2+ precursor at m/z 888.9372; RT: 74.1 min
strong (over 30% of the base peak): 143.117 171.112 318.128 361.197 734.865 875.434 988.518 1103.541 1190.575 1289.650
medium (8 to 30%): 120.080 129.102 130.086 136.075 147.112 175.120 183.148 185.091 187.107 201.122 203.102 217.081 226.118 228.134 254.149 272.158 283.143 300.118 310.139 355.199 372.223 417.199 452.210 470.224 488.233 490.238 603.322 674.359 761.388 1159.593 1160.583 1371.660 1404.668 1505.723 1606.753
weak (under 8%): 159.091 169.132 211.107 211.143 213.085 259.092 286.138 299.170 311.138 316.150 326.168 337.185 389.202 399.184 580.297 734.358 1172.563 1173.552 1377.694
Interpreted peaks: 143.117 -> a2, 159.091 -> immonium W, 171.112 -> b2, 175.120 -> y1, 185.091 -> TT-H2O internal, 187.107 -> VS internal, 201.122 -> VT internal, 203.102 -> TT internal, 217.081 -> TD internal, 228.134 -> LN internal, 254.149 -> b3-H2O, 272.158 -> b3, 300.118 -> TTD-H2O internal, 316.150 -> TDV internal, 318.128 -> TTD internal, 355.199 -> b4-H2O, 361.197 -> y2, 417.199 -> VTTD internal, 470.224 -> b5-H2O, 488.233 -> b5, 490.238 -> y3, 603.322 -> y4, 674.359 -> y5, 761.388 -> y6, 875.434 -> y7, 988.518 -> y8, 1172.563 -> y10-H2O, 1173.552 -> y10-NH3, 1190.575 -> y10, 1289.650 -> y11, 1404.668 -> y12, 1505.723 -> y13, 1606.753 -> y14
Suggested sequence: AVTTDVSDLNSALEWR, 99%
Modifications: none
Elemental formula: C76H121N21O28
Intensity explained: 67%
Cleavages seen: 13 of 15
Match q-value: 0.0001
Protein: Centriolar coiled-coil protein of 110 kDa (Ccp110, Q7TSH4)
Location: 695-710
Precursor neutral mass: 1775.860 Da
Order not shown by the fragments: A1-V2, S7-D8

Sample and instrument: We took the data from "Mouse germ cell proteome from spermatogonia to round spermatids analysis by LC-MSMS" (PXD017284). Sample: Mus musculus. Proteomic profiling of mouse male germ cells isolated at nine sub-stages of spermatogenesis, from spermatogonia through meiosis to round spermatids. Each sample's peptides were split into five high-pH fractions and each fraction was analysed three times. The sample: material: male germ cells; fraction: fraction 2. Protease for the digest: trypsin. Setup: Q Exactive HF, HCD.